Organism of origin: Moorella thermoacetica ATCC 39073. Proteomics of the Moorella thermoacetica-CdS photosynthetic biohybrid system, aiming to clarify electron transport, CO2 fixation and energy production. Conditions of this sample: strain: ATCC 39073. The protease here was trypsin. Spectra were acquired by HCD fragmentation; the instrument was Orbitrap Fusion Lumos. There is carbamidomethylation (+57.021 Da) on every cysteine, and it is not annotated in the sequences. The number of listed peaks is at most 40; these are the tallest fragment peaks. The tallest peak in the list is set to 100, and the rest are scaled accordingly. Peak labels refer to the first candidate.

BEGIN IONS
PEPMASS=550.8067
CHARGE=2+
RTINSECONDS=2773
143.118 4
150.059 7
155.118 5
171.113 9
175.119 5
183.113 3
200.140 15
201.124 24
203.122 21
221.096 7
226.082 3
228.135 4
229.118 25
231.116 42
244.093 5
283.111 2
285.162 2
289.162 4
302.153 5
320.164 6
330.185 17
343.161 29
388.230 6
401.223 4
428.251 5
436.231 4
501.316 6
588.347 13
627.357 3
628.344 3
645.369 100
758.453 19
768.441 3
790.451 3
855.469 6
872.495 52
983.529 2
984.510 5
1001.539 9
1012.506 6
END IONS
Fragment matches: 175.119 -> y1, 289.162 -> y2, 388.230 -> y3, 501.316 -> y4, 588.347 -> y5, 645.369 -> y6, 758.453 -> y7, 872.495 -> y8, 1001.539 -> y9, 229.118 -> b2, 343.161 -> b3, 627.357 -> y6-H2O, 628.344 -> y6-NH3, 855.469 -> y8-NH3, 983.529 -> y9-H2O, 984.510 -> y9-NH3, 201.124 -> a2, 143.118 -> IG-CO internal, 171.113 -> IG internal, 200.140 -> NI-CO internal, 226.082 -> EN-H2O internal, 228.135 -> NI internal, 244.093 -> EN internal
Top candidate: VENIGSLVNR, 0.99
PTMs: none
Bonds covered: 9 of 9
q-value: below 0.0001
Precursor neutral mass: 1099.599 Da
Stretches of unproven order: none